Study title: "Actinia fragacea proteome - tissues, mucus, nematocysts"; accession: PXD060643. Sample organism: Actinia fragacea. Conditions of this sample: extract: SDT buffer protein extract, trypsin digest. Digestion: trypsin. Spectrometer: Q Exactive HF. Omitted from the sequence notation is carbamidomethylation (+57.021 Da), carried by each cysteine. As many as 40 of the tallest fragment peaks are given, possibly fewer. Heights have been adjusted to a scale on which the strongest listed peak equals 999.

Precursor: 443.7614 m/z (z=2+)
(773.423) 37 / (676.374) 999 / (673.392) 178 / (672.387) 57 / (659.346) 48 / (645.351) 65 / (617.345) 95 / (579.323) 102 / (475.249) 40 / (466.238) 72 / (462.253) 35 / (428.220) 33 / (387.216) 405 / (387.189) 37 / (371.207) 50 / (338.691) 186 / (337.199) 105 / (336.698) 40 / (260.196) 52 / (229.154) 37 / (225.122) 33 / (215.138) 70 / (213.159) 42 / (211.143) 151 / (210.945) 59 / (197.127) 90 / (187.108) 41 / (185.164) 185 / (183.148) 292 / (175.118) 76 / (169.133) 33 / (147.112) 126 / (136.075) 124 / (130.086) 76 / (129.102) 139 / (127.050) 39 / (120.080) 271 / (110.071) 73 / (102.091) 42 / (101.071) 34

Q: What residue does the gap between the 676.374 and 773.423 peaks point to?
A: Here the gap is 97.049, a match for proline (P) with its residue mass of 97.053.

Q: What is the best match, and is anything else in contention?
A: LPPLYQR
ID confidence: very strong

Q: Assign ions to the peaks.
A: 175.118: y1; 466.238: y3; 579.323: y4; 676.374: y5; 338.691: y5^2; 773.423: y6; 387.216: y6^2; 211.143: b2; 659.346: y5-17; 183.148: a2; 101.071: immonium Q; 136.075: immonium Y

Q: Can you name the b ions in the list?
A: b2.

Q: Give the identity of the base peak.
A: That's y5 at m/z 676.374, in other words the last 5 residues (PLYQR), charge 1+.

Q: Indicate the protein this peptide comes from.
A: Prohibitin (LOC116300145, A0A6P8IE11, Actinia tenebrosa), residues 116 to 122.